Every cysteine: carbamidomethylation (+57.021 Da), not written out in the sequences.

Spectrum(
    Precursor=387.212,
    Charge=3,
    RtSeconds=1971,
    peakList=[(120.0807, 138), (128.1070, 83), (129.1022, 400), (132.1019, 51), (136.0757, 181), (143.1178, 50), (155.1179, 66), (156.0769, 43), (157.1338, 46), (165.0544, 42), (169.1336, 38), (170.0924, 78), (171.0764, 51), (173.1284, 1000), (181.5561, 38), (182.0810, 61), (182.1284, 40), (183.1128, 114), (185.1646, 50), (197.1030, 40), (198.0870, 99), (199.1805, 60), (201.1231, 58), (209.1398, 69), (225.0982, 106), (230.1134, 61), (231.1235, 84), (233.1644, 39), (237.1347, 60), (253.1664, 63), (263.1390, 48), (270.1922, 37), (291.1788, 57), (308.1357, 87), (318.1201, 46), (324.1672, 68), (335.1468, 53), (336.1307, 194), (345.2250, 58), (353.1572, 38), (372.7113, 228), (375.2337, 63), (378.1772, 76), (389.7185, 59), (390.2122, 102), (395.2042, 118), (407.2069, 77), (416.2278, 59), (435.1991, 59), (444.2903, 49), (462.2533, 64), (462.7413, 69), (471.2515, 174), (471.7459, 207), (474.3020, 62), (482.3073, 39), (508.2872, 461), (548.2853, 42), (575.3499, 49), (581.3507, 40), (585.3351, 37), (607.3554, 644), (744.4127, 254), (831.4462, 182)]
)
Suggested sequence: SIQSHVIRGY
ID confidence: secure, 99%
Calculated mass: 1158.6146 Da | Matched intensity: 59% | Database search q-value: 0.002 | Protein: Pyridoxal kinase (PDXK, O00764) | Species: Homo sapiens | Neutral mass: 1158.614 Da
Peak labels: 136.0757 (imm Y), 173.1284 (a2), 182.0810 (y1), 183.1128 (b2-H2O), 197.1030 (SH-CO internal), 201.1231 (b2), 209.1398 (HV-CO internal), 225.0982 (SH internal), 237.1347 (HV internal), 270.1922 (IR internal), 324.1672 (SHV internal), 335.1468 (QSH-H2O internal), 353.1572 (QSH internal), 372.7113 (y6++), 378.1772 (y3-NH3), 395.2042 (y3), 416.2278 (y7++), 471.2515 (y8-H2O++), 471.7459 (y8-NH3++), 508.2872 (y4), 607.3554 (y5), 744.4127 (y6), 831.4462 (y7)

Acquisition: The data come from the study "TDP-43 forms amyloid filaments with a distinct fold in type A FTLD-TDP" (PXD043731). Source organism: Homo sapiens. Proteolysis: chymotrypsin. The spectra come from Orbitrap Eclipse, and fragmentation was by HCD.